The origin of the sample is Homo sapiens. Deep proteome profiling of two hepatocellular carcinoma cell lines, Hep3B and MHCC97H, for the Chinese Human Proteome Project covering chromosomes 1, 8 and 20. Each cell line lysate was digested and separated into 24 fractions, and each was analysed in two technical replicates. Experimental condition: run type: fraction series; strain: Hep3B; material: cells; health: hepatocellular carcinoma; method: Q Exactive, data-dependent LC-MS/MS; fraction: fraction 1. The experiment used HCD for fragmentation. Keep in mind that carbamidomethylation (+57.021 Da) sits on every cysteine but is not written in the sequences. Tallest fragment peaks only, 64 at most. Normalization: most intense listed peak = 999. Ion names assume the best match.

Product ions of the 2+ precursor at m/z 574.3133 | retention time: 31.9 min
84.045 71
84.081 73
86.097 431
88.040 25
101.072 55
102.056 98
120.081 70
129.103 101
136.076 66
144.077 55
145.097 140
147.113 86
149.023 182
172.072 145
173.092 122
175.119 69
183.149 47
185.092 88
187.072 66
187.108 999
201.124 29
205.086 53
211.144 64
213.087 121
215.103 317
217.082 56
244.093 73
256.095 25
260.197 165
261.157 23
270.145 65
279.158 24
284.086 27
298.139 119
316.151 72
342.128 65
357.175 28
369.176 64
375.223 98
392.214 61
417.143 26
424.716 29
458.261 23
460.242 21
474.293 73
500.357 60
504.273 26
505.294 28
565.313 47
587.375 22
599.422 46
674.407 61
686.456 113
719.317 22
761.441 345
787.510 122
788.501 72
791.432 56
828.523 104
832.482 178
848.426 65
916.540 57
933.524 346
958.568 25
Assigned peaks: 147.11 y1; 260.20 y2; 375.22 y3; 474.29 y4; 587.38 y5; 674.41 y6; 761.44 y7; 832.48 y8; 933.52 y9; 215.10 b2; 316.15 b3; 129.10 y1-H2O; 458.26 y9-H2O++; 298.14 b3-H2O; 369.18 b4-H2O; 88.04 a1; 187.11 a2; 565.31 p-H2O++; 145.10 int(TA-CO); 173.09 int(TA); 201.12 int(VT); 84.08 imm(K-NH3); 86.10 imm(L/I)
ID: DVTASSLVDLK
Confidence: 99%
Elemental formula: C49H86N12O19
Monoisotopic mass: 1146.6132 Da
Explained intensity: 60%
Bonds covered: 9 of 10
Protein: Coiled-coil domain-containing protein 174 (CCDC174, Q6PII3)
Position in protein: 9-19
Taxon: Homo sapiens